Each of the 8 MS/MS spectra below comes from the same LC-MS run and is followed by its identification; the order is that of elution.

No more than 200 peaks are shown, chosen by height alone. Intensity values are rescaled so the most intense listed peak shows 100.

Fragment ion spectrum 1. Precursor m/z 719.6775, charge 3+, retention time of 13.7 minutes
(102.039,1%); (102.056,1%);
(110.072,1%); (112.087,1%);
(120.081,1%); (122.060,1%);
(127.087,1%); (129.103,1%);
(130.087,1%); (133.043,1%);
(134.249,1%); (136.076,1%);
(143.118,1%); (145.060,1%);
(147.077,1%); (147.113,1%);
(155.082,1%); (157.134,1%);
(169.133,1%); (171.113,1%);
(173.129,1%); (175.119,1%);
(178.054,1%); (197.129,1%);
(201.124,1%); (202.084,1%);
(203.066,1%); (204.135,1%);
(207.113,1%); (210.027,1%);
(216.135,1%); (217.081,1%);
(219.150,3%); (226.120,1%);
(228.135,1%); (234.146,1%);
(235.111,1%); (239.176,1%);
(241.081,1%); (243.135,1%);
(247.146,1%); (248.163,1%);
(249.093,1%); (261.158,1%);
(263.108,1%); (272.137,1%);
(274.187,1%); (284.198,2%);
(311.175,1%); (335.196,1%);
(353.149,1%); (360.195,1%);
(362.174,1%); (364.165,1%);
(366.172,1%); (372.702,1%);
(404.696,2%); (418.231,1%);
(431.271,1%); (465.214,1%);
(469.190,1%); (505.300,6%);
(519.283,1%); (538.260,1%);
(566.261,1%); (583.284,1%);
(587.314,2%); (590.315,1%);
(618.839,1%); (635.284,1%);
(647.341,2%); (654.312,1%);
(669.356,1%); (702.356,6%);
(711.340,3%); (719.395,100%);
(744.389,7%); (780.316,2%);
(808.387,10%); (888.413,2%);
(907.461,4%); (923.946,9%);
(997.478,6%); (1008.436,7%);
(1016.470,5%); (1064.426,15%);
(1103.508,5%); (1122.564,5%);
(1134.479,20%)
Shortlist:
1) VFDTTLRDGEQSPGATM(ox)TSK | 90%
Formula: C89H145N25O35S
Precursor mass error: +2.4 ppm
From protein: 2-isopropylmalate synthase (PPAR00522_LOCUS18002, A0A7S0VD69)
Precursor neutral mass: 2156.011 Da
Peak annotations: 147.113 y1+ +K | 234.146 y2+ +S | 335.196 y3+ +T | 583.284 y5+ +TM(ox) | 654.312 y6+ +A | 711.340 y7+ +G | 808.387 y8+ +P | 404.696 y8++ | 247.146 b2+ +VF | 362.174 b3+ +D | 129.103 y1-H2O+ | 130.087 y1-NH3+ | 216.135 y2-H2O+ | 418.231 y4-CH4SO+ | 465.214 y4-NH3+ | 519.283 y5-CH4SO+ | 566.261 y5-NH3+ | 590.315 y6-CH4SO+ | 647.341 y7-CH4SO+ | 744.389 y8-CH4SO+ | 372.702 y8-CH4SO++ | 219.150 a2+ | 102.056 Imm-E | 112.087 Imm-R-NH3 | 120.081 Imm-F

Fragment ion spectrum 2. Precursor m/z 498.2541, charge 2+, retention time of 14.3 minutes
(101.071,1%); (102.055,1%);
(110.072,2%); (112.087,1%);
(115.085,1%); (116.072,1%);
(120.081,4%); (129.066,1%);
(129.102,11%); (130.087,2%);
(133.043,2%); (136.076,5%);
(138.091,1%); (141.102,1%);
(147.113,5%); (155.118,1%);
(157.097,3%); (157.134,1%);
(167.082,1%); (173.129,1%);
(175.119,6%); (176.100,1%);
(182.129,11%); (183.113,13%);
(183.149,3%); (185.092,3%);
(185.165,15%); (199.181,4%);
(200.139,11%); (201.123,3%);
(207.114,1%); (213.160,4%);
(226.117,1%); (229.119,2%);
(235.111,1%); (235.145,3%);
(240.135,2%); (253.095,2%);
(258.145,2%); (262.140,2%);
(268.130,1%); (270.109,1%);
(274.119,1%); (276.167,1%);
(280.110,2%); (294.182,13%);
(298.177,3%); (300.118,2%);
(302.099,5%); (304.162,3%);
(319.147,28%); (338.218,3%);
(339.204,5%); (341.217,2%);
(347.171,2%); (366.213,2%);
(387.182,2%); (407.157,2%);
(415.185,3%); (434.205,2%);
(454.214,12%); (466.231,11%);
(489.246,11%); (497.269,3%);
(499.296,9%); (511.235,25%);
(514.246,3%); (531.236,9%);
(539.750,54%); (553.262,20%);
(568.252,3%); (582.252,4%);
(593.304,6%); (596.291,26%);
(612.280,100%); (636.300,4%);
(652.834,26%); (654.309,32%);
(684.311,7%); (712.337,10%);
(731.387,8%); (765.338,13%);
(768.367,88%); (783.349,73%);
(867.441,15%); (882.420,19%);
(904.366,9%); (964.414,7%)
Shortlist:
1) QVGVTGC(cam)FK | 99%
Formula: C43H70N12O13S
Precursor mass error: +3.1 ppm
From protein: Small ribosomal subunit protein uS17 N-terminal domain-containing protein (PPAR00522_LOCUS7061, A0A7S0UW42)
Precursor neutral mass: 994.494 Da
Peak annotations: 147.113 y1+ +K | 294.182 y2+ +F | 454.214 y3+ +C(cam) | 511.235 y4+ +G | 612.280 y5+ +T | 768.367 y7+ +GV | 867.441 y8+ +V | 129.102 y1-H2O+ | 130.087 y1-NH3+ | 347.171 y6-H2O++ | 268.130 b3-NH3+ | 366.213 b4-H2O+ | 684.311 b7-H2O+ | 101.071 a1+ | 200.139 a2+ | 489.246 prec-H2O++ | 240.135 internal-GVT-H2O | 258.145 internal-GVT | 120.081 Imm-F | 133.043 Imm-C(cam)

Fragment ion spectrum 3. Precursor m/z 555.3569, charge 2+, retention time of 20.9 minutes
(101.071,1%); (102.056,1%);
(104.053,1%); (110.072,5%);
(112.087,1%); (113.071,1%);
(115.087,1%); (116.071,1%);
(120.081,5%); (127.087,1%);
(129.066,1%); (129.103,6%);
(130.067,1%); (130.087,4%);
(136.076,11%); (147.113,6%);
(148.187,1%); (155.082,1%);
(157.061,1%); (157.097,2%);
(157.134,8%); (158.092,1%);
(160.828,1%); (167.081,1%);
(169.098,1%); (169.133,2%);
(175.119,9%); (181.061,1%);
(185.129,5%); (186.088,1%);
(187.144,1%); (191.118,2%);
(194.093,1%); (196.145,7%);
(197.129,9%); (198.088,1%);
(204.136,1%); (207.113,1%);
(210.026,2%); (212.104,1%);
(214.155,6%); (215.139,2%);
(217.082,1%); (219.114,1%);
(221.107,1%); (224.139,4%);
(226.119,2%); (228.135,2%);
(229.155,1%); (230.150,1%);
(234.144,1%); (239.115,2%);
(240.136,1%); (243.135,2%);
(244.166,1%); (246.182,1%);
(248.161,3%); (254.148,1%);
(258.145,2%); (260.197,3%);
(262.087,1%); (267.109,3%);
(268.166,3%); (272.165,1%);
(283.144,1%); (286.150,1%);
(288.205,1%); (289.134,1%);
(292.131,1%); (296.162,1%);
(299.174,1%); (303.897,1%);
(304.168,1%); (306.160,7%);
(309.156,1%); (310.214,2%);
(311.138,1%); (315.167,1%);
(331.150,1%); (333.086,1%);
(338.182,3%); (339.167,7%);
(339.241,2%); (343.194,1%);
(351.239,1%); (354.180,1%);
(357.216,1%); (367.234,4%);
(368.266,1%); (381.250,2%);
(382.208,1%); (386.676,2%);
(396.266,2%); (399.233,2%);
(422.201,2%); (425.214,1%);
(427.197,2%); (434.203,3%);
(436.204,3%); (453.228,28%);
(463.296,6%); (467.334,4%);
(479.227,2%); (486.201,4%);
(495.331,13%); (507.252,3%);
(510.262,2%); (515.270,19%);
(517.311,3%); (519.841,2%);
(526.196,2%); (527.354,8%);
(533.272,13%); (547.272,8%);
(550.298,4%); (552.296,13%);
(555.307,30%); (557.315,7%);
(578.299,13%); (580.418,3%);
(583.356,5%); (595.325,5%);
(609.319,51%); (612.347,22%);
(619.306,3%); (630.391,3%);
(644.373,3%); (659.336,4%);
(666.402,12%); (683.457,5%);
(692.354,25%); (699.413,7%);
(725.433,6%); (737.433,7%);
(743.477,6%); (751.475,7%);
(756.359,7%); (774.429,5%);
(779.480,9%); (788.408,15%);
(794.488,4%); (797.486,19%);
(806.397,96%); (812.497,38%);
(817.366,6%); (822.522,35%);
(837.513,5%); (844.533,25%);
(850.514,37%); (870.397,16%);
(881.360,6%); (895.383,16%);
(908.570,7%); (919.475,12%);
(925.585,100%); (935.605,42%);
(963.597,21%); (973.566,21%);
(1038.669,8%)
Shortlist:
1) ALLERPGLLK | 99%
Formula: C51H92N14O13
Precursor mass error: +2.2 ppm
Precursor neutral mass: 1108.699 Da
Peak annotations: 147.113 y1+ +K | 260.197 y2+ +L | 527.354 y5+ +PGL | 683.457 y6+ +R | 812.497 y7+ +E | 925.585 y8+ +L | 463.296 y8++ | 1038.669 y9+ +L | 519.841 y9++ | 185.129 b2+ +AL | 583.356 b5+ +LER | 737.433 b7+ +PG | 850.514 b8+ +L | 963.597 b9+ +L | 129.103 y1-H2O+ | 130.087 y1-NH3+ | 794.488 y7-H2O+ | 157.134 a2+ | 822.522 a8+ | 935.605 a9+ | 268.166 internal-PGL | 381.250 internal-PGLL | 399.233 internal-LER | 102.056 Imm-E | 112.087 Imm-R-NH3

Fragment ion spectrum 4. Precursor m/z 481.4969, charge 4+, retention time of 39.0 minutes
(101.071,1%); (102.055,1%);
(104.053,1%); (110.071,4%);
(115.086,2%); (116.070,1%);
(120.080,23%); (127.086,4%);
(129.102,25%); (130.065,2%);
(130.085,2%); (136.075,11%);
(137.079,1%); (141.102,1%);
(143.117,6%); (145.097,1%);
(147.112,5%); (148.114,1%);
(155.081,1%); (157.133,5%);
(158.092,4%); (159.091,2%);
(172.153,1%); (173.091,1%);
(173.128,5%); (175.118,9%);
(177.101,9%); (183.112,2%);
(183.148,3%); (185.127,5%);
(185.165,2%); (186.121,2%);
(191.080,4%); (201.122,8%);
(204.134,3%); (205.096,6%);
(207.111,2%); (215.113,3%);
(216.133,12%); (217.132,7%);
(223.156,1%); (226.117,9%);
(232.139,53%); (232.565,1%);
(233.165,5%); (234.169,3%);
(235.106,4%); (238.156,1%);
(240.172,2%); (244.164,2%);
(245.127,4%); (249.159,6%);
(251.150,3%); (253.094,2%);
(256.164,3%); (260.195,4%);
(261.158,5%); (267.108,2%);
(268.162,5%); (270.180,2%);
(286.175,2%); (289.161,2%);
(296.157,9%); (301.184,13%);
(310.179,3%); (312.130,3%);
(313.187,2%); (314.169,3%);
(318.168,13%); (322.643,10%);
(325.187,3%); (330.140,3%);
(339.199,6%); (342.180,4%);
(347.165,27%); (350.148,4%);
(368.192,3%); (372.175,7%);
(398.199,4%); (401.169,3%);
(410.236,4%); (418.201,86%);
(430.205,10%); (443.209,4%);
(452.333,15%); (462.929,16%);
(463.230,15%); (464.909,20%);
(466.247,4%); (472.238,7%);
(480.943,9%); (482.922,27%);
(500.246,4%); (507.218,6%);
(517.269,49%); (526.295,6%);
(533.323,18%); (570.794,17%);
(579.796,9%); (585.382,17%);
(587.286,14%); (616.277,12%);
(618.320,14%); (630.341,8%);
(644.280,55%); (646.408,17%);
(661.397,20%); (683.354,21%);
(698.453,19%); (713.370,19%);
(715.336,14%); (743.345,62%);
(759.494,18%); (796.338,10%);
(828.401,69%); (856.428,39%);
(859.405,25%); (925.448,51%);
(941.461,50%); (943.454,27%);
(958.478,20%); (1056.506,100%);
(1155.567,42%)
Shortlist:
1) SKPFFDHVLSFTVADGR | 99%
Formula: C89H131N23O25
Precursor mass error: -5.3 ppm
From protein: Brix domain-containing protein (PPAR00522_LOCUS21075, A0A7S0VNY4)
Precursor neutral mass: 1921.958 Da
Peak annotations: 175.118 y1+ +R | 232.139 y2+ +G | 347.165 y3+ +D | 418.201 y4+ +A | 517.269 y5+ +V | 618.320 y6+ +T | 216.133 b2+ +SK | 313.187 b3+ +P | 859.405 b7+ | 430.205 b7++ | 958.478 b8+ +V | 579.796 b10++ +LS | 158.092 y1-NH3+ | 215.113 y2-NH3+ | 330.140 y3-NH3+ | 401.169 y4-NH3+ | 500.246 y5-NH3+ | 296.157 b3-NH3+ | 570.794 b10-H2O++ | 507.218 internal-PFFD | 644.280 internal-PFFDH | 743.345 internal-PFFDHV | 110.071 Imm-H | 120.080 Imm-F

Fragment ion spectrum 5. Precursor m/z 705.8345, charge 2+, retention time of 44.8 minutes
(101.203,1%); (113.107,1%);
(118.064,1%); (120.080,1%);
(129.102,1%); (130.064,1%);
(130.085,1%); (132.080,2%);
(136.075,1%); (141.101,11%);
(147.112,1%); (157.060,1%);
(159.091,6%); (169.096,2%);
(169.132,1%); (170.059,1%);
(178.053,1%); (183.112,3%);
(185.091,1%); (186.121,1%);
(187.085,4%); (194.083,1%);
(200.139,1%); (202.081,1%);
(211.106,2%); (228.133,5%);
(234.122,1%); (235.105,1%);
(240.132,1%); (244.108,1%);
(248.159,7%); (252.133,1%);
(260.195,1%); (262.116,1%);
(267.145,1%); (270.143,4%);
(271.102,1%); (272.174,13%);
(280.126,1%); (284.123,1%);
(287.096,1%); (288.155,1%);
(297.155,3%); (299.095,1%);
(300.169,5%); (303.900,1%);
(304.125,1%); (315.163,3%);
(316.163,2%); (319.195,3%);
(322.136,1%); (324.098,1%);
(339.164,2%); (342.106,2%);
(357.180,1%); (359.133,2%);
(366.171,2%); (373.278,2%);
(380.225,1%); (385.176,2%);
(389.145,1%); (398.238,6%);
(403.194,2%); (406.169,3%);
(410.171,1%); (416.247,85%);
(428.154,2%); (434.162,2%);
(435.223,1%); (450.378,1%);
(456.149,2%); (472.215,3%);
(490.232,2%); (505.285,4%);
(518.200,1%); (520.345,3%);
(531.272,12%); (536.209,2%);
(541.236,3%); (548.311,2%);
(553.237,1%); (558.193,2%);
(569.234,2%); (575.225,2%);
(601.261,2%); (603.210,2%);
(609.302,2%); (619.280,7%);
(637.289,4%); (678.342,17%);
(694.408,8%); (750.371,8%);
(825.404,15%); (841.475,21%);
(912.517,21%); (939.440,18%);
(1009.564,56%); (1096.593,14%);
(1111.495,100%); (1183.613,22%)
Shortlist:
1) LWGDNFFDPATK | 99%
Formula: C67H91N15O19
Precursor mass error: -5.0 ppm
From protein: Elongation factor Tu, chloroplastic (PPAR00522_LOCUS3207, A0A6U0UDS7)
Precursor neutral mass: 1409.654 Da
Peak annotations: 147.112 y1+ +K | 248.159 y2+ +T | 319.195 y3+ +A | 416.247 y4+ +P | 531.272 y5+ +D | 678.342 y6+ +F | 825.404 y7+ +F | 1111.495 y10+ +GDN | 300.169 b2+ +LW | 472.215 b4+ +GD | 129.102 y1-H2O+ | 130.085 y1-NH3+ | 398.238 y4-H2O+ | 569.234 b5-NH3+ | 272.174 a2+ | 141.101 internal-PA-CO | 169.096 internal-PA | 234.122 internal-NF-CO | 244.108 internal-WG | 252.133 internal-PAT-H2O | 262.116 internal-NF | 270.143 internal-PAT | 284.123 internal-DPA | 287.096 internal-GDN | 359.133 internal-WGD | 410.171 internal-FFD | 434.162 internal-GDNF | 120.080 Imm-F | 159.091 Imm-W

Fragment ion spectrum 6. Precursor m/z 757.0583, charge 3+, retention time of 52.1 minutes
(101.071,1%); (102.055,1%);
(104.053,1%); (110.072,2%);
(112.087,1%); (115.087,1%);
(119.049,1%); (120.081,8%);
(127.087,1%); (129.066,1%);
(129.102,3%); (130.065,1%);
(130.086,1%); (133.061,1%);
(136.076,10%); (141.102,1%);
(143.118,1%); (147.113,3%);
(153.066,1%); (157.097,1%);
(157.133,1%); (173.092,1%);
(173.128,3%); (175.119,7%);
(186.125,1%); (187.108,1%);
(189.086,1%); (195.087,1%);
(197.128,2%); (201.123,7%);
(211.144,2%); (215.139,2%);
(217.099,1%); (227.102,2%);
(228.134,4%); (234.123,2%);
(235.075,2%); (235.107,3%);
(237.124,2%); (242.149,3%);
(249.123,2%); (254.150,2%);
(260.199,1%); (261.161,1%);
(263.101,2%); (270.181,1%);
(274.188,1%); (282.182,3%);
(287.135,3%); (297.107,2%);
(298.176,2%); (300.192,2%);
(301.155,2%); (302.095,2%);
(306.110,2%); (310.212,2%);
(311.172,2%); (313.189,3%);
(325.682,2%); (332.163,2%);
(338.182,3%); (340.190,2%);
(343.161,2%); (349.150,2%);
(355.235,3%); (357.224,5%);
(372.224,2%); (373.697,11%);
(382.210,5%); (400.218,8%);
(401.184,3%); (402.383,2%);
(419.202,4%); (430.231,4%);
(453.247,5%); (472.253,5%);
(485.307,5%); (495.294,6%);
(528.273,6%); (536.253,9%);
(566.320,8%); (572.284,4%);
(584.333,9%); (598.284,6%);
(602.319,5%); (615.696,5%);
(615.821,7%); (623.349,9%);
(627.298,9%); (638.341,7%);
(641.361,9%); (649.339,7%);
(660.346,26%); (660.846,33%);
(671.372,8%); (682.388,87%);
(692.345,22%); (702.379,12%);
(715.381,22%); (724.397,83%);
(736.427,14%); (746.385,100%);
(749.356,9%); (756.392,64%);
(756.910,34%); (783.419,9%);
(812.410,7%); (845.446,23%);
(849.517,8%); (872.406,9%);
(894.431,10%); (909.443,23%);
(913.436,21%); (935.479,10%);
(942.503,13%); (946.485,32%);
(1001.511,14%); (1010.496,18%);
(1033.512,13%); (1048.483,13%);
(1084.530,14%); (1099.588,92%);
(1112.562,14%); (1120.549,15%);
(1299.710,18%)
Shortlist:
1) LGTGAIAGIIAM(ox)SSTYPLDM(ox)VR | 90%
Formula: C98H165N25O32S2
Precursor mass error: +1.6 ppm
From protein: Mitochondrial carrier protein (PPAR00522_LOCUS17416, A0A7S0YN92)
Precursor neutral mass: 2268.153 Da
Peak annotations: 175.119 y1+ +R | 274.188 y2+ +V | 536.253 y4+ +DM(ox) | 649.339 y5+ +L | 746.385 y6+ +P | 373.697 y6++ | 909.443 y7+ +Y | 1010.496 y8+ +T | 935.479 y17++ | 400.218 b5+ | 584.333 b7+ +IA | 641.361 b8+ +G | 357.224 y3-CH4SO+ | 472.253 y4-CH4SO+ | 682.388 y6-CH4SO+ | 845.446 y7-CH4SO+ | 749.356 y13-H2O++ | 254.150 b3-H2O+ | 311.172 b4-H2O+ | 382.210 b5-H2O+ | 495.294 b6-H2O+ | 566.320 b7-H2O+ | 623.349 b8-H2O+ | 736.427 b9-H2O+ | 849.517 b10-H2O+ | 143.118 a2+ | 372.224 a5+ | 242.149 internal-GAI | 287.135 internal-GTGA | 306.110 internal-AM(ox)S | 313.189 internal-GAIA | 332.163 internal-IAM(ox) | 355.235 internal-IAGI | 104.053 Imm-M | 112.087 Imm-R-NH3 | 136.076 Imm-Y

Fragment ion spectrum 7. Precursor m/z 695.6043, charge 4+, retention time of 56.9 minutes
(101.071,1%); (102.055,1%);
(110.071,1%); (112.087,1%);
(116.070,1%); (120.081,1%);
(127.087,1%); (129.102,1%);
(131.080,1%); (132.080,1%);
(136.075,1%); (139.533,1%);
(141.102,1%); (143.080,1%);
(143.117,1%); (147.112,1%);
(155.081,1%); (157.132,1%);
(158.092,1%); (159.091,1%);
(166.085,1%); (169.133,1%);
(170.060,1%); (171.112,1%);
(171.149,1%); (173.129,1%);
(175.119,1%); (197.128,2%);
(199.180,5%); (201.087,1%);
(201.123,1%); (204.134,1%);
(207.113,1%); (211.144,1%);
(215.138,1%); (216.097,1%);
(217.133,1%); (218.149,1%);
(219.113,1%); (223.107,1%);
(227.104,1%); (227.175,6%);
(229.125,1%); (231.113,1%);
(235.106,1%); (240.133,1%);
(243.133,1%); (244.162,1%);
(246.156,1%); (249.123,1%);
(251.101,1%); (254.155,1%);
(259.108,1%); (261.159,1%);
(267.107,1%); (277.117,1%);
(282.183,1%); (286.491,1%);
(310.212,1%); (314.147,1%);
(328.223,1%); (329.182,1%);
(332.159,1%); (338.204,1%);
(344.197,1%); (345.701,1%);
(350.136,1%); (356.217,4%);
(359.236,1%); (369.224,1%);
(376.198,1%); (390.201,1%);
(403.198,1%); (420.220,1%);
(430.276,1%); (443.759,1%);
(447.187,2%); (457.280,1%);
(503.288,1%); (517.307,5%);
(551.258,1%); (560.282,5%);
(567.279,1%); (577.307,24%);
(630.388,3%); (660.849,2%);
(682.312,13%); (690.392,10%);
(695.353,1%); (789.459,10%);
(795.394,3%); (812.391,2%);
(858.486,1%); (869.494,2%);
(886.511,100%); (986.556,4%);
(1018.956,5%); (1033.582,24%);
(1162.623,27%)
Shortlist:
1) RPSPEDLQSFEAEHGLQDILSAIAR | 90%
Formula: C120H191N35O41
Precursor mass error: -2.0 ppm
From protein: Peroxisomal membrane protein PEX16 (PPAR00522_LOCUS1541, A0A7S0YA19)
Precursor neutral mass: 2778.388 Da
Peak annotations: 175.119 y1+ +R | 246.156 y2+ +A | 359.236 y3+ +I | 430.276 y4+ +A | 517.307 y5+ +S | 630.388 y6+ +L | 986.556 y9+ +QDI | 567.279 b5+ | 682.312 b6+ +D | 795.394 b7+ +L | 1018.956 b18++ | 158.092 y1-NH3+ | 229.125 y2-NH3+ | 101.071 Imm-Q | 102.055 Imm-E | 110.071 Imm-H | 112.087 Imm-R-NH3 | 120.081 Imm-F
Likely also present: LLEFPVIPSFAR [z=2] - 227.175 b2+ | 356.217 b3+ | 577.307 y5+ | 690.392 y6+ | 789.459 y7+ | 886.511 y8+ | 1033.582 y9+ | 1162.623 y10+

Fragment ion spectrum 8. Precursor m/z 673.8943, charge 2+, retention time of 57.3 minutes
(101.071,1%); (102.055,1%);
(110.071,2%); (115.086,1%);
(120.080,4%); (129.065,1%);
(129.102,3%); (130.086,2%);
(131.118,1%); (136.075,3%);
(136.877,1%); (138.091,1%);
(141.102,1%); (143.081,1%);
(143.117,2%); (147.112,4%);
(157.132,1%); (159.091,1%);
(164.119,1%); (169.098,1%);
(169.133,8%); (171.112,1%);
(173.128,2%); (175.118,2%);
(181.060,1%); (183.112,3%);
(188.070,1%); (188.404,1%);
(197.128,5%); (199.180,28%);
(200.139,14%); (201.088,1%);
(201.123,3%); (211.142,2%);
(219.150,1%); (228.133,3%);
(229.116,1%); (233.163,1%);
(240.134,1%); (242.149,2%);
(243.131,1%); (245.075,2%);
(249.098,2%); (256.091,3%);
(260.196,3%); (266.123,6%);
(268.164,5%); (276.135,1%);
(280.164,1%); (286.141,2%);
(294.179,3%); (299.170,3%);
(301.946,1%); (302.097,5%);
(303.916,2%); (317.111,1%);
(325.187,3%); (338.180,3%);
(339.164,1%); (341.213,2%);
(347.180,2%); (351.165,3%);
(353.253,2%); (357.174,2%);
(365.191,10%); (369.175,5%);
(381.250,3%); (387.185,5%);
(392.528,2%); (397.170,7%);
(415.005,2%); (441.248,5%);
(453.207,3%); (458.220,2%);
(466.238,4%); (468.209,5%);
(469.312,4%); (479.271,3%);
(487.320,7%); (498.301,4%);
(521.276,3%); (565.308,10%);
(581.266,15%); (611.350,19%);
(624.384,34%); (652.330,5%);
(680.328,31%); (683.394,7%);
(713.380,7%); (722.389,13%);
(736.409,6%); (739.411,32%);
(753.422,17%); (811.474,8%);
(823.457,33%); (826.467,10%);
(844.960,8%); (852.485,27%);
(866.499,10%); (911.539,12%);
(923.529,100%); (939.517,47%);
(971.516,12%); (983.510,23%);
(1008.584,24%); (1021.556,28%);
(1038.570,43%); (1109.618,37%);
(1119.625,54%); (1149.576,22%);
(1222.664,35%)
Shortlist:
1) NLPVALQGLFFK | 99%
Formula: C66H103N15O15
Precursor mass error: -1.3 ppm
From protein: Ubiquitin carboxyl-terminal hydrolase (PPAR00522_LOCUS16392, A0A7S0YLX2)
Precursor neutral mass: 1345.774 Da
Peak annotations: 147.112 y1+ +K | 294.179 y2+ +F | 441.248 y3+ +F | 611.350 y5+ +GL | 739.411 y6+ +Q | 852.485 y7+ +L | 923.529 y8+ +A | 228.133 b2+ +NL | 325.187 b3+ +P | 129.102 y1-H2O+ | 130.086 y1-NH3+ | 722.389 y6-NH3+ | 200.139 a2+ | 268.164 internal-PVA | 299.170 internal-LQG | 381.250 internal-LPVA | 101.071 Imm-Q | 120.080 Imm-F

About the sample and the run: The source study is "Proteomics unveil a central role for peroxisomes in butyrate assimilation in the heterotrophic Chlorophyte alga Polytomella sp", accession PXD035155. The sample originates from Polytomella sp. SAG 198.80. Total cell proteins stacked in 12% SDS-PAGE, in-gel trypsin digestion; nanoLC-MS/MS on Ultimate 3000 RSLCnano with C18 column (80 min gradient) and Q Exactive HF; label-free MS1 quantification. Recorded for this sample: strain: SAG 198.80; material: cells; medium: HAP medium with acetate (1 gC/L); time: exponential growth phase. The protease here was trypsin. The experiment used Q Exactive HF as its mass spectrometer.